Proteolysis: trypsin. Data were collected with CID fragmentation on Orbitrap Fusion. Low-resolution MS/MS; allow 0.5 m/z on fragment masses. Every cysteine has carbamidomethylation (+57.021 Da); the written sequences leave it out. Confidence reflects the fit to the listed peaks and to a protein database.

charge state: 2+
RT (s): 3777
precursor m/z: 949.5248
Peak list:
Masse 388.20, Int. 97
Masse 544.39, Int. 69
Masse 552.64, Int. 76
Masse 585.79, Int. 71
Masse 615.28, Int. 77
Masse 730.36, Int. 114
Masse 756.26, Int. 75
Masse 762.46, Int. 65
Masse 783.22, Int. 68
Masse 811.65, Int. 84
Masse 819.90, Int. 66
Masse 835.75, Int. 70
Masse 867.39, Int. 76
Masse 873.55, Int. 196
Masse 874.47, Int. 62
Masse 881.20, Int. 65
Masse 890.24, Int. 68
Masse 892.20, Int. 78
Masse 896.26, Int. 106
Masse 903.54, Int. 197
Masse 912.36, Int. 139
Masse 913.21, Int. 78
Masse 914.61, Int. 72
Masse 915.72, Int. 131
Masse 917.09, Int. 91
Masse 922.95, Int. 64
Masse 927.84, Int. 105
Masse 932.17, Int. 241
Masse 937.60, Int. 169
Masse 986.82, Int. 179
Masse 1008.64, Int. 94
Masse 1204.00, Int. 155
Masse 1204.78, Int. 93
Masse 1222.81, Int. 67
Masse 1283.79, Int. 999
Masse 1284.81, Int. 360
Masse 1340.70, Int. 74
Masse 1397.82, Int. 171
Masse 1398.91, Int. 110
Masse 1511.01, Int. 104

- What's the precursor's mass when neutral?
  That works out to 1897.035 Da: (m/z − 1.00728) × 2.

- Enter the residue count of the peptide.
  16 residues in total.

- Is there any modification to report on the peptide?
  Nope.

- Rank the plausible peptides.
  MQQLNPAEISEIIKQR - 0.99

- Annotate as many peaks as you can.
  b3 (388.20), y4 (544.39), b5 (615.28), y13(2+) (756.26), y14(2+) (819.90), y7 (873.55), y7 13C (874.47), b8 (912.36), b8 13C (913.21), y8 (986.82), b9-17 (1008.64), y11 (1283.79), y11 13C (1284.81), y12 (1397.82), y12 13C (1398.91), y13 (1511.01)

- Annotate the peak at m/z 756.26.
  The peak at m/z 756.26 belongs to y13(2+), i.e. the last 13 residues (LNPAEISEIIKQR), charge 2+.

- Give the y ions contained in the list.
  y4, y7, y8, y11, y12, y13 and y14.

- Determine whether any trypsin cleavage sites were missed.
  Missed after K14; count 1.

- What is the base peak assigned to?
  The ion y11 gives the peak at m/z 1283.79; it corresponds to the last 11 residues (PAEISEIIKQR), charge 1+.